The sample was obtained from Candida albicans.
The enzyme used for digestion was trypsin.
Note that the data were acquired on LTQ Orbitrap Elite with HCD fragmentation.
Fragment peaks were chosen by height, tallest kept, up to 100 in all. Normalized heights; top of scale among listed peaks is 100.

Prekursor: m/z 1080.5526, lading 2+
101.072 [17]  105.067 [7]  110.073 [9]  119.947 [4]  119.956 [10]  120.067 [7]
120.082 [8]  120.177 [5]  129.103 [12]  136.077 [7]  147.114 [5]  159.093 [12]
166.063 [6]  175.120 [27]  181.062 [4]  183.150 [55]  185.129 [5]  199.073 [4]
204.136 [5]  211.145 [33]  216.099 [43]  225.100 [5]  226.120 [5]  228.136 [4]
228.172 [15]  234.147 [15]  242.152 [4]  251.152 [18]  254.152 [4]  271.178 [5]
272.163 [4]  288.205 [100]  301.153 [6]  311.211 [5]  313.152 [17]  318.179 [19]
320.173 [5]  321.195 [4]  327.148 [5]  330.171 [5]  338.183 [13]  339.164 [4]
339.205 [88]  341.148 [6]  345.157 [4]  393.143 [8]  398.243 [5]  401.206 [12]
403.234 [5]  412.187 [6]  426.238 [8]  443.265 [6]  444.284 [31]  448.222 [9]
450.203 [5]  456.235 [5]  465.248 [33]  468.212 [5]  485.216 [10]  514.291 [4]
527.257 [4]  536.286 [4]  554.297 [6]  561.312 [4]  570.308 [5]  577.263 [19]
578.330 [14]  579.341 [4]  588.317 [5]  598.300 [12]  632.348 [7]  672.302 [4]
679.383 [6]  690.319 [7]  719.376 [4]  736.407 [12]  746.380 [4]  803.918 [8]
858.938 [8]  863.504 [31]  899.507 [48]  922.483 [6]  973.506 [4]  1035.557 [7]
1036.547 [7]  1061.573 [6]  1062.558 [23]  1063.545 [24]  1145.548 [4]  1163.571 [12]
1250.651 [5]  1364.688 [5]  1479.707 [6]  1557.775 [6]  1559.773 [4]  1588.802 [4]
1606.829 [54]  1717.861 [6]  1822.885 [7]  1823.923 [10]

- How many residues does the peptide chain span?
  Its length is 21 residues.

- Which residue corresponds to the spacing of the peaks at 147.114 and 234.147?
  The interval measures 87.033 and matches serine (S), residue mass 87.032.

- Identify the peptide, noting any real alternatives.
  SQPIQPGTTSTYPGLGMPISK 90%

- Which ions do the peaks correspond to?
  147.114: y(1) | 234.147: y(2) | 444.284: y(4) | 632.348: y(6) | 899.507: y(9) | 1250.651: y(12) | 1606.829: y(16) | 803.918: y(16)++ | 216.099: b(2) | 313.152: b(3) | 426.238: b(4) | 554.297: b(5) | 129.103: y(1)-H2O | 746.380: y(15)-H2O++ | 1588.802: y(16)-H2O | 1717.861: y(17)-NH3 | 858.938: y(17)-H2O++ | 199.073: b(2)-NH3 | 536.286: b(5)-H2O | 398.243: a(4) | 228.136: int(GLG) | 339.205: int(QPI) | 101.072: Imm-Q | 136.077: Imm-Y